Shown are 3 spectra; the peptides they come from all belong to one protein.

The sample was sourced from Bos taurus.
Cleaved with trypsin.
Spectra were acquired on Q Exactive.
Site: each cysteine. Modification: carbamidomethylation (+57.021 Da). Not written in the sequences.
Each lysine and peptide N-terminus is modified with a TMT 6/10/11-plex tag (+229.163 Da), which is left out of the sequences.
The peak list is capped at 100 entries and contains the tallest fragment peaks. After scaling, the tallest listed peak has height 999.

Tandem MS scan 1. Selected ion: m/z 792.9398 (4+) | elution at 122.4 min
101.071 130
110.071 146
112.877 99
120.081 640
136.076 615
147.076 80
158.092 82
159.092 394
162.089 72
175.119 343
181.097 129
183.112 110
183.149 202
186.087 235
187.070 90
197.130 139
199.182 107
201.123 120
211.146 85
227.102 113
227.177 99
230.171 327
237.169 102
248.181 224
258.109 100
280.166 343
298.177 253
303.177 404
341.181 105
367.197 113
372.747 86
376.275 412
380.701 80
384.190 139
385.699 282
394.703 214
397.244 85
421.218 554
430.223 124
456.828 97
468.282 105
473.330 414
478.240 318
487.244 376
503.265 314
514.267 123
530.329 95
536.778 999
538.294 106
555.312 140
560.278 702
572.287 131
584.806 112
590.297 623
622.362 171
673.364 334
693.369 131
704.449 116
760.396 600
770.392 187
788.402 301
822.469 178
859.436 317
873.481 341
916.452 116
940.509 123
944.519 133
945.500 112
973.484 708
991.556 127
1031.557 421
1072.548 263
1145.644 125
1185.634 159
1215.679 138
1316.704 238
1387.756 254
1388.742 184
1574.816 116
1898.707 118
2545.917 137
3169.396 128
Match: SGESPTANVLLSPLSVATALSALSLGAEQR
Chance of being right: 0.99
Ion assignments:
y1+	175.119
y2+	303.177
y5+	560.278
y6+	673.364
y7+	760.396
y7++	380.701
y8+	873.481
y9+	944.519
y10+	1031.557
y12+	1215.679
y13+	1316.704
y14+	1387.756
b3+	503.265
b4+	590.297
b6+	788.402
b7+	859.436
b8+	973.484
b9+	1072.548
b10+	1185.634
y1-NH3+	158.092
b4-H2O+	572.287
b6-H2O+	770.392
GAE internal	258.109
LSP-H2O internal	280.166
LSP internal	298.177
PTAN internal	384.190
PLSV internal	397.244
PLSVA internal	468.282
imm Q	101.071
cleaved tag	230.171

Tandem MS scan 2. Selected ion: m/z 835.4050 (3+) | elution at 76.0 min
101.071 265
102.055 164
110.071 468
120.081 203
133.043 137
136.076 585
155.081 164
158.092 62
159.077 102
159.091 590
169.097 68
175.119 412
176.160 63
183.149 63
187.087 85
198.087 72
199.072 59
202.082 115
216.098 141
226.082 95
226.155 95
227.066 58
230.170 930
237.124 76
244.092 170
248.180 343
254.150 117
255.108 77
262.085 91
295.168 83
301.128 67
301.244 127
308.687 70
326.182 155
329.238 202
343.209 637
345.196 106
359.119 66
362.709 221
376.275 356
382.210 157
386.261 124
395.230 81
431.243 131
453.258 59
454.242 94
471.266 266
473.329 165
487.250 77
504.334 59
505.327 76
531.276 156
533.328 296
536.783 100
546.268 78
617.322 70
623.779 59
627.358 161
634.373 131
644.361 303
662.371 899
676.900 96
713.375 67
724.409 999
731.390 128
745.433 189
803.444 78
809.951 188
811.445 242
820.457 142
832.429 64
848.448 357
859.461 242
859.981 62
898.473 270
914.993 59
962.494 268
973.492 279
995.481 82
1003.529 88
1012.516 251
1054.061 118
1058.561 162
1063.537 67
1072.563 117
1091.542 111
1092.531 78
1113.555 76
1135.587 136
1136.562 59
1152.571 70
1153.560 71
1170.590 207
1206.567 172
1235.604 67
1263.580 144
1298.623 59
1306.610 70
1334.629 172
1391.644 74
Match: VGFEWNEDGAGTNSSPGVQPAR
Chance of being right: 0.99
Ion assignments:
y1+	175.119
y3+	343.209
y4+	471.266
y6+	627.358
y7+	724.409
y7++	362.709
y8+	811.445
y9+	898.473
y10+	1012.516
y11+	1113.555
y12+	1170.590
b1+	329.238
b2+	386.261
b3+	533.328
b4+	662.371
b5+	848.448
b6+	962.494
b7+	1091.542
b8+	1206.567
b9+	1263.580
b10+	1334.629
b11+	1391.644
y1-NH3+	158.092
y3-NH3+	326.182
y4-H2O+	453.258
y4-NH3+	454.242
y10-NH3+	995.481
y12-H2O+	1152.571
y12-NH3+	1153.560
b4-H2O+	644.361
a1+	301.244
a3+	505.327
a4+	634.373
a5+	820.457
a7+	1063.537
PG internal	155.081
GT internal	159.077
PA internal	169.097
TN-H2O internal	198.087
NS internal	202.082
TN internal	216.098
NE-H2O internal	226.082
NE internal	244.092
PGV internal	254.150
WN internal	301.128
NED internal	359.119
PGVQ internal	382.210
imm Q	101.071
imm E	102.055
imm F	120.081
imm W	159.091
cleaved tag	230.170

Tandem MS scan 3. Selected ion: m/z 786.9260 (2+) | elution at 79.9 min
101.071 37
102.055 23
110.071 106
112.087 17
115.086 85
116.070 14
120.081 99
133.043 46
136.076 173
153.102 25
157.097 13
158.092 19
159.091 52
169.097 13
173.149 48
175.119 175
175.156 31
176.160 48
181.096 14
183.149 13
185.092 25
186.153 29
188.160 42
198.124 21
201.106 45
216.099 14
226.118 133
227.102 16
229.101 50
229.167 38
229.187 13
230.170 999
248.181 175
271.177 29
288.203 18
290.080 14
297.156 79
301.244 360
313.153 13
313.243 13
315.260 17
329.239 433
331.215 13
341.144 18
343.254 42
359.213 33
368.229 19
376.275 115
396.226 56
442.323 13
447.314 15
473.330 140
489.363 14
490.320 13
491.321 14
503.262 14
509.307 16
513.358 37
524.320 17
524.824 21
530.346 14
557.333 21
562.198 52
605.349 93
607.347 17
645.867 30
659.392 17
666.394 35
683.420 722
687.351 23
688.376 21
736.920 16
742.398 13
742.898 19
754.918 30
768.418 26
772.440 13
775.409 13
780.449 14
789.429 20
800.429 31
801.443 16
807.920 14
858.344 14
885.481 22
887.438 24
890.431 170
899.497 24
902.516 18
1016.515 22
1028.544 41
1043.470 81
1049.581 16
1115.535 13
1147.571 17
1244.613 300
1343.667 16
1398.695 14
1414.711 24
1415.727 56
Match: VPMMSDPQAVLR
Chance of being right: 0.99
Ion assignments:
y1+	175.119
y2+	288.203
y6+	683.420
y8+	885.481
y9+	1016.515
y10+	1147.571
y11+	1244.613
b1+	329.239
b3+	557.333
b4+	688.376
b5+	775.409
b6+	890.431
b8+	1115.535
y1-NH3+	158.092
y2-NH3+	271.177
y6-NH3+	666.394
a1+	301.244
PQA internal	297.156
DPQ internal	341.144
PQAV internal	396.226
PQAVL internal	509.307
PMMSD internal	562.198
imm Q	101.071
imm R-NH3	112.087
cleaved tag	230.170

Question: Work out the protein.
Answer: Pigment epithelium-derived factor (SERPINF1, Q95121).

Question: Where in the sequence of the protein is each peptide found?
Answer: SGESPTANVLLSPLSVATALSALSLGAEQR (68-97), VPMMSDPQAVLR (239-250), VGFEWNEDGAGTNSSPGVQPAR (358-379).

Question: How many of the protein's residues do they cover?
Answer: Residues covered: 64; residues in the protein: 416; coverage: 15%.